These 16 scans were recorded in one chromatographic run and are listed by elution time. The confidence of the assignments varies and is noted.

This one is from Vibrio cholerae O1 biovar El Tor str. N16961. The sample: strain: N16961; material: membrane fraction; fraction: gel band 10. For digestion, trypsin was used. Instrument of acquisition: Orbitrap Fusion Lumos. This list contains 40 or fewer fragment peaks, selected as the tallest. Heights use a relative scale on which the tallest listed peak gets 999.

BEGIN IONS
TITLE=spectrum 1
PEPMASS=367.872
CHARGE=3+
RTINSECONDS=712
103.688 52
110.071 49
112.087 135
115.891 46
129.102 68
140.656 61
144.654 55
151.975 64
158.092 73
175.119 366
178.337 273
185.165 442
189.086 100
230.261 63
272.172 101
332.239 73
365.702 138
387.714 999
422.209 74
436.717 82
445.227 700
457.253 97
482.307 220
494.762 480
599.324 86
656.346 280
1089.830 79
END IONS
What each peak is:
m/z 387.714: y7++
m/z 445.227: y8++
m/z 494.762: y9++
m/z 185.165: a2
m/z 175.119: y1
m/z 656.346: y6-NH3
m/z 112.087: imm. R-NH3
m/z 599.324: y5-NH3
m/z 436.717: y8-NH3++
m/z 158.092: y1-NH3
Peptide call: IVDTGGRVER
Probability: 90%

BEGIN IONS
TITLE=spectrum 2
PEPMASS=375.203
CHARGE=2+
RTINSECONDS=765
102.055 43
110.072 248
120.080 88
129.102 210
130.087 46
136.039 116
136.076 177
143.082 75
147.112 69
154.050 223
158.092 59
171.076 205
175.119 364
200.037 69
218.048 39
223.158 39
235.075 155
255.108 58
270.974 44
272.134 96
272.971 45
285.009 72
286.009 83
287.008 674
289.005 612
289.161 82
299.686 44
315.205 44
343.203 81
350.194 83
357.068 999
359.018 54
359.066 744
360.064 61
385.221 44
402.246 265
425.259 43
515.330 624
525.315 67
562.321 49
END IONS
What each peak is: none
Peptide call: none found

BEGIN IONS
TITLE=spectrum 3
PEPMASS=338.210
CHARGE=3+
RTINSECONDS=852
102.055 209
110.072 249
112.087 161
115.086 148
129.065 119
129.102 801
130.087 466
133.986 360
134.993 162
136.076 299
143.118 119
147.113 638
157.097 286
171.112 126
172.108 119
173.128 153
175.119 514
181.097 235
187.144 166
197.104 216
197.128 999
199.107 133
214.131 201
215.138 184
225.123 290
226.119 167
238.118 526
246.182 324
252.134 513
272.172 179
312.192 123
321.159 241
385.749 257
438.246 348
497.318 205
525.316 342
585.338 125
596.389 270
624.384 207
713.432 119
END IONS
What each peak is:
m/z 129.102: y1-H2O
m/z 147.113: y1
m/z 130.087: y1-NH3
m/z 525.316: b5
m/z 197.104: b2-NH3
m/z 102.055: imm. E
m/z 497.318: a5
m/z 214.131: b2
m/z 112.087: imm. R-NH3
Peptide call: GRIPTLVEK
Probability: 55%
Alternative assignments: VTVKEAIPR, probability 10%; something unlisted, probability 35%

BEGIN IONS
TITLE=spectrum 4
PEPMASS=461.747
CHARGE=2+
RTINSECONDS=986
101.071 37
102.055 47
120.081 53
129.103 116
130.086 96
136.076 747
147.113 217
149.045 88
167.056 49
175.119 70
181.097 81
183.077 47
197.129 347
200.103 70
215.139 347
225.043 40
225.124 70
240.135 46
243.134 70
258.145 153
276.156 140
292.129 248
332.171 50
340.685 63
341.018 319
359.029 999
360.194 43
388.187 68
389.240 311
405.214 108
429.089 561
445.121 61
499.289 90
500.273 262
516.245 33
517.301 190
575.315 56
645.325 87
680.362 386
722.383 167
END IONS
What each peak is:
m/z 136.076: imm. Y
m/z 680.362: y5
m/z 215.139: a2
m/z 389.240: y3
m/z 500.273: y4-NH3
m/z 292.129: internal-YQ
m/z 147.113: y1
m/z 517.301: y4
m/z 258.145: y2-H2O
m/z 276.156: y2
m/z 129.103: y1-H2O
m/z 405.214: internal-LYQ
m/z 130.086: y1-NH3
m/z 499.289: y4-H2O
m/z 225.124: b2-H2O
m/z 243.134: b2
m/z 388.187: b3-H2O
m/z 340.685: y5++
m/z 332.171: y5-NH3++
m/z 102.055: a1
m/z 101.071: imm. Q
m/z 516.245: b4-H2O
Peptide call: ELYQLEK
Probability: 90%

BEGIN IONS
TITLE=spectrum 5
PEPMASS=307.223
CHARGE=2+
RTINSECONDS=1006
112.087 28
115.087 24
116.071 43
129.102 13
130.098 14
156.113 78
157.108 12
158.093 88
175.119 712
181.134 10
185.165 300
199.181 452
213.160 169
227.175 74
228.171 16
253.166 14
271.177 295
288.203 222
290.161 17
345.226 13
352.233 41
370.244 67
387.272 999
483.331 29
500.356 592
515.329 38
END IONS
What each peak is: none
Peptide call: unidentified

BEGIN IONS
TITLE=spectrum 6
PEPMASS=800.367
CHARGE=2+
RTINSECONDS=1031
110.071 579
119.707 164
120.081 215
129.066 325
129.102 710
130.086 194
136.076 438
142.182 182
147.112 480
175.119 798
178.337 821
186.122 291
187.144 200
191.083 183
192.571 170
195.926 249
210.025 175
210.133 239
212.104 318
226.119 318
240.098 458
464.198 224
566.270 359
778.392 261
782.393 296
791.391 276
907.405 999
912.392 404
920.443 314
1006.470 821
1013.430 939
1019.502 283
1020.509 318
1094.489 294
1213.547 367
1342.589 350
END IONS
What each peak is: none
Peptide call: unassigned

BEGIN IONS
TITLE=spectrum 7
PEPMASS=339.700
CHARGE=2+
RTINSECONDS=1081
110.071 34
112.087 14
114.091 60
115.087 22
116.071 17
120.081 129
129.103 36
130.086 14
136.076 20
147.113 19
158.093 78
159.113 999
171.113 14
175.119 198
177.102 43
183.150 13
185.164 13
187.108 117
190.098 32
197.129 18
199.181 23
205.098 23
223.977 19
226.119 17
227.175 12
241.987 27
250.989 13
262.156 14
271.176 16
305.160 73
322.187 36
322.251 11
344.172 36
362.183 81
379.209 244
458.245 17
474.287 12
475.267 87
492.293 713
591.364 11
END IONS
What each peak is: none
Peptide call: no reliable match

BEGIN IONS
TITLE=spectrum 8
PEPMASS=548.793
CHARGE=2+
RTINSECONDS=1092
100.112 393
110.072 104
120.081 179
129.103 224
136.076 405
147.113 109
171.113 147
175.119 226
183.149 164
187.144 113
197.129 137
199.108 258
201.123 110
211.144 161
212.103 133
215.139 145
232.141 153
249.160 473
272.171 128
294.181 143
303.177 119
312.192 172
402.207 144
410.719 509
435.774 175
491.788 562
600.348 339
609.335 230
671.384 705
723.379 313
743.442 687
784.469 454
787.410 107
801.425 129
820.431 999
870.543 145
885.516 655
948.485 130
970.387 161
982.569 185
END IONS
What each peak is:
m/z 820.431: y7
m/z 410.719: y7++
m/z 249.160: a2
m/z 136.076: imm. Y
m/z 723.379: y6
m/z 609.335: y5
m/z 175.119: y1
m/z 402.207: y7-NH3++
Peptide call: YLPNGTYLR
Probability: 85%
Alternative assignments: something unlisted, probability 15%
Probably mixed in: IPTIATQVPR (2+, m/z 548.33): b2 211.144, y2 272.171, b3 312.192, y5 600.348, y6 671.384, y7 784.469, y8 885.516, y9 982.569

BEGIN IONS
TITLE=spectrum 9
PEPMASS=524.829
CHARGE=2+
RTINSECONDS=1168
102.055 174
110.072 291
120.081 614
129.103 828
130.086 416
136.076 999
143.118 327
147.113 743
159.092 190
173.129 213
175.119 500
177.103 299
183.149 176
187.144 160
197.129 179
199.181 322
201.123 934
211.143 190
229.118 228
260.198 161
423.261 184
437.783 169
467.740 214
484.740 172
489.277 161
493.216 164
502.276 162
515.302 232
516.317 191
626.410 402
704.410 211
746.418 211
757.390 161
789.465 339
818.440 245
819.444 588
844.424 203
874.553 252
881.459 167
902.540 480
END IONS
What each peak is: none
Peptide call: not identified

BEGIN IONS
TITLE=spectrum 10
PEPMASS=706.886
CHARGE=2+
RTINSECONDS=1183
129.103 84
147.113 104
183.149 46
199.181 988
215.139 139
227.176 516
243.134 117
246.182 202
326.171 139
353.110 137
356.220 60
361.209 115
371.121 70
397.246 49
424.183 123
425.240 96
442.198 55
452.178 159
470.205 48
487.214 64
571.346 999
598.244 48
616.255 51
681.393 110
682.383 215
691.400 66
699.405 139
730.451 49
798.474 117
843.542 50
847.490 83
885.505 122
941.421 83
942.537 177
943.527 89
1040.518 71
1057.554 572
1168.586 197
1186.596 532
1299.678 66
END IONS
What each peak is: none
Peptide call: unassigned
Some peaks fit a peptide that may have been co-isolated: ILENGSVQPLDVK (2+, m/z 706.39): y1 147.113, b2 227.176, y2 246.182, b3 356.220, y3 361.209, y5 571.346, y6 699.405, y7 798.474, y8 885.505

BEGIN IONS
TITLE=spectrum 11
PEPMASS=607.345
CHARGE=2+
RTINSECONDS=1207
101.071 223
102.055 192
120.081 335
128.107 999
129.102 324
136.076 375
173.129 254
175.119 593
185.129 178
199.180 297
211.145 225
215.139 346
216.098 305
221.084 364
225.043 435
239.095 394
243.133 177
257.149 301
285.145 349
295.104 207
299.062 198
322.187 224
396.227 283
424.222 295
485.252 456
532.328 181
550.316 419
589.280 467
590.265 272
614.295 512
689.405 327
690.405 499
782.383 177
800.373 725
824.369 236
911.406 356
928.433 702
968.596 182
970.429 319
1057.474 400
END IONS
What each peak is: none
Peptide call: unassigned

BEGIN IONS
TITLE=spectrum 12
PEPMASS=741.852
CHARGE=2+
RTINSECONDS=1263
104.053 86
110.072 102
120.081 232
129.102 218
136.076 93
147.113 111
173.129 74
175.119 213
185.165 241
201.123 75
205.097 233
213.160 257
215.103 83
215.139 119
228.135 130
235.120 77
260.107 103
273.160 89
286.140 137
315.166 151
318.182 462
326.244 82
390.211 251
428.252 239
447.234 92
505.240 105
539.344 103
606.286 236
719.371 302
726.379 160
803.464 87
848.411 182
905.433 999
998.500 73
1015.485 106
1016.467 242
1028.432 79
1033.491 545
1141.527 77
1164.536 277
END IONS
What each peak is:
m/z 905.433: y8
m/z 1033.491: y9
m/z 318.182: b3
m/z 719.371: y6
m/z 1164.536: y10
m/z 390.211: y3
m/z 1016.467: y9-NH3
m/z 606.286: y5
m/z 205.097: b2
m/z 120.081: imm. F
m/z 175.119: y1
m/z 848.411: y7
m/z 215.139: internal-IT
m/z 1015.485: y9-H2O
m/z 505.240: y4
m/z 260.107: internal-MQ
m/z 104.053: imm. M
Peptide call: FGLMQGEITDNTR selected as M+1
Probability: 90%

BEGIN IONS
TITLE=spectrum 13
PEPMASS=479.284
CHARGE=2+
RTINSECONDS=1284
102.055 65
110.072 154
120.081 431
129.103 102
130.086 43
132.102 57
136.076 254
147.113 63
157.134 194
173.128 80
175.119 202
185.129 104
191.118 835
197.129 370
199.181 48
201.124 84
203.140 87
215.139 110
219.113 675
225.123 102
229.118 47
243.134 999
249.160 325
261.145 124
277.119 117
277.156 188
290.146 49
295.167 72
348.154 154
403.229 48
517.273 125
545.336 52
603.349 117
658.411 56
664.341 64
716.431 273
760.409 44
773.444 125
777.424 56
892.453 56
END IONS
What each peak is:
m/z 157.134: a2
m/z 773.444: y7
m/z 185.129: b2
m/z 129.103: y1-H2O
m/z 147.113: y1
m/z 658.411: y6
m/z 545.336: y5
m/z 130.086: y1-NH3
Peptide call: ALDILIGDK
Probability: 80%
Alternative assignments: something unlisted, probability 20%

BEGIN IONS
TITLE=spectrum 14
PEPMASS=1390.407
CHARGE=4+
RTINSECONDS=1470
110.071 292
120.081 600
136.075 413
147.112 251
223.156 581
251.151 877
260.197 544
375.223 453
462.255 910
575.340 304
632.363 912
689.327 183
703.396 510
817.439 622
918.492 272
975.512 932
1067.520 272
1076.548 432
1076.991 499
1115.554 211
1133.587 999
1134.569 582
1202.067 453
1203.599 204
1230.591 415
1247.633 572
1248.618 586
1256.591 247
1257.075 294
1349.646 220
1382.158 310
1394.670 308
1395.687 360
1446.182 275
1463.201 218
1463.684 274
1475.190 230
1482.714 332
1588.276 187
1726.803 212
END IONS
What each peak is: none
Peptide call: unknown

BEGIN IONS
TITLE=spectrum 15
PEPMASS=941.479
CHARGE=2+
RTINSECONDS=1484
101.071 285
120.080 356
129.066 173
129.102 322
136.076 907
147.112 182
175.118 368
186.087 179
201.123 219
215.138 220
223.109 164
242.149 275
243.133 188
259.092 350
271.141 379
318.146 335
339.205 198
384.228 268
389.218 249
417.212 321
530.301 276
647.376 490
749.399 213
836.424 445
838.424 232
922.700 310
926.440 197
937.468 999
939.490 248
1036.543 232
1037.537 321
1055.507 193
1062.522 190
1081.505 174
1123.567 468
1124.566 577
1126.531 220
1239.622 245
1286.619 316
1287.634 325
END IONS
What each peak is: none
Peptide call: no reliable match
Some peaks fit a peptide that may have been co-isolated: AAQILSEEYGVASDVYSVTSFNELAR (3+, m/z 940.46): y1 175.118, b3 271.141, y6 749.399, y7 836.424, y8 937.468, y9 1036.543, y10 1123.567

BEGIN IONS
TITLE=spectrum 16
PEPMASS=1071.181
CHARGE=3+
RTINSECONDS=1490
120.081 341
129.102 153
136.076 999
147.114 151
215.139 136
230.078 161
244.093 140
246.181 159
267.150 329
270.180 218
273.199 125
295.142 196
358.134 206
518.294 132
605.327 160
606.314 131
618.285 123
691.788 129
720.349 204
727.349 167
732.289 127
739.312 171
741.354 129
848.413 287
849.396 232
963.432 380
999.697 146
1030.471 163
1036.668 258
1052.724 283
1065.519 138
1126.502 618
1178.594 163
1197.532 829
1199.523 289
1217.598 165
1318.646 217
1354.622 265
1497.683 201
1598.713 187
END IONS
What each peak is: none
Peptide call: no confident match